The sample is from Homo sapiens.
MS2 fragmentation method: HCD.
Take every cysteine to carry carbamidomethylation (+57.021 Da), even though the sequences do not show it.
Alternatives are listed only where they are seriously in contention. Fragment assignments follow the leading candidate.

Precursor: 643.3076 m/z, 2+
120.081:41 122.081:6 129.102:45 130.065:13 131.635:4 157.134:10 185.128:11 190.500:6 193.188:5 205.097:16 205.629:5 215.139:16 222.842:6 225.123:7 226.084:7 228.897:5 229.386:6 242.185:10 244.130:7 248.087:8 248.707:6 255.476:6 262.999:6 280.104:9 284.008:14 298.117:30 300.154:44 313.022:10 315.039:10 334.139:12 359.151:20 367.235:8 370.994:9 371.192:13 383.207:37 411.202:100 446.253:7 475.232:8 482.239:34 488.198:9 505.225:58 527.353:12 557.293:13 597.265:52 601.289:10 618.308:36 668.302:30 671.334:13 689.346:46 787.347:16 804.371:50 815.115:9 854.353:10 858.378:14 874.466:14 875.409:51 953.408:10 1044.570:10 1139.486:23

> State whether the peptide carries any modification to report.
Yes. Present: cyclisation to pyroglutamate on the N-terminus.

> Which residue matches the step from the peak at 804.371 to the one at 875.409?
A difference of 71.038 is observed; it matches alanine (A), residue mass 71.037.

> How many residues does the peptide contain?
Its length is 11 residues.

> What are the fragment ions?
157.134 (int(LA-CO)), 185.128 (int(LA)), 242.185 (int(LK)), 248.087 (y2), 280.104 (b2-H2O), 298.117 (b2), 300.154 (int(LAD)), 371.192 (int(LADA)), 383.207 (a3), 411.202 (b3), 482.239 (b4), 488.198 (y4-NH3), 505.225 (y4), 597.265 (b5), 618.308 (y5), 668.302 (b6), 671.334 (y6-H2O), 689.346 (y6), 787.347 (y7-NH3), 804.371 (y7), 858.378 (y8-NH3), 875.409 (y8)

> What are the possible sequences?
(pyro)-QWLADALKEND (99%)

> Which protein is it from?
Ras-related protein Rab-34 (RAB34, Q9BZG1), residues 145 to 155.

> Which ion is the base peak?
The ion b3 gives the peak at m/z 411.202; it corresponds to the first 3 residues (QWL), charge 1+.

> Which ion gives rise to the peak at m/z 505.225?
The peak at m/z 505.225 belongs to y4, i.e. the last 4 residues (KEND), charge 1+.

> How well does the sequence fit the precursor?
The calculated value is m/z 643.3066, and the resulting error is +1.6 ppm.